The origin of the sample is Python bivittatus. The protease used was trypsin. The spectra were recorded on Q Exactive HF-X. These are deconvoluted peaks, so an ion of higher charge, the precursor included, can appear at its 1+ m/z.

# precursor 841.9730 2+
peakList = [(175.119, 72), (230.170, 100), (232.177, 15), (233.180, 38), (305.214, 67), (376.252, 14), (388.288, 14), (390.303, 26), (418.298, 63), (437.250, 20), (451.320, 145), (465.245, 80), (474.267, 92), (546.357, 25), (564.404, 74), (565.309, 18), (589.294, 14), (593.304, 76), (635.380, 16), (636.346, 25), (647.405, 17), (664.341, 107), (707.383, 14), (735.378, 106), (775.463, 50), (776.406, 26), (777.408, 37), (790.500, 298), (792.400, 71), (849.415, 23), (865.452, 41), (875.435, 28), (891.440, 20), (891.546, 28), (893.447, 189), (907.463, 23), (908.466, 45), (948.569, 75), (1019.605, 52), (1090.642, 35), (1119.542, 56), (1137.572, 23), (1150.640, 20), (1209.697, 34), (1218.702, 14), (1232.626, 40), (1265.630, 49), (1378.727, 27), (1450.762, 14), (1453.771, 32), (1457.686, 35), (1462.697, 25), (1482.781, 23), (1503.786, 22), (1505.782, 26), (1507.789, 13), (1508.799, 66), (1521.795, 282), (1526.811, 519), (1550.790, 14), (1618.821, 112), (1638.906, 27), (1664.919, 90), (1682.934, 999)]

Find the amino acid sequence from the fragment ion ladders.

The precursor ion at m/z 841.9730 carries charge 2+, so its neutral mass is 1681.931 Da.

The y ladder begins at 19.018 (water plus a proton) and is read from the C-terminus:
y1 451.320: +432.302 = K(+304.21)
y2 564.404: +113.084 = L/I
y4 790.500: +226.096 = possibly E + P (order not shown)
y5 891.546: +101.046 = T
y6 948.569: +57.023 = G
y7 1019.605: +71.036 = A
y8 1090.642: +71.037 = A
y9 1218.702: +128.060 = Q
Gap from the last y ion to MH+: 464.24 = C(+57.02) with the terminal +304.21

b ladder as read from the N-terminus, with a proton (1.007) as the base:
b1 465.245: +464.238 = C(+57.02) with the terminal +304.21
b2 593.304: +128.059 = Q
b3 664.341: +71.037 = A
b4 735.378: +71.037 = A
b5 792.400: +57.022 = G
b6 893.447: +101.047 = T
b8 1119.542: +226.095 = possibly E + P (order not shown)
b9 1232.626: +113.084 = L/I
Last b -> MH+ - H2O (whole peptide): 432.30 = K(+304.21)

Reading, N- to C-terminus: [+304.2071]-C[+57.0215]QAAGT[226.095]LK[+304.2071] (unresolved stretches are given as masses). I and L are not distinguished.

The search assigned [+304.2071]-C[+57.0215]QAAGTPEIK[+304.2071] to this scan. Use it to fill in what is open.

PE weighs 226.095, for the gap of 226.095.
Peptide mass: 1681.932 Da (calculated).

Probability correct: 99%
Peak labels: [(305.214, "cleaved tag"), (437.250, "a1"), (451.320, "y1"), (465.245, "b1"), (564.404, "y2"), (565.309, "a2"), (593.304, "b2"), (636.346, "a3"), (664.341, "b3"), (707.383, "a4"), (735.378, "b4"), (790.500, "y4"), (792.400, "b5"), (865.452, "a6"), (875.435, "b6-H2O"), (891.546, "y5"), (893.447, "b6"), (948.569, "y6"), (1019.605, "y7"), (1090.642, "y8"), (1119.542, "b8"), (1218.702, "y9"), (1232.626, "b9"), (1682.934, "prec")]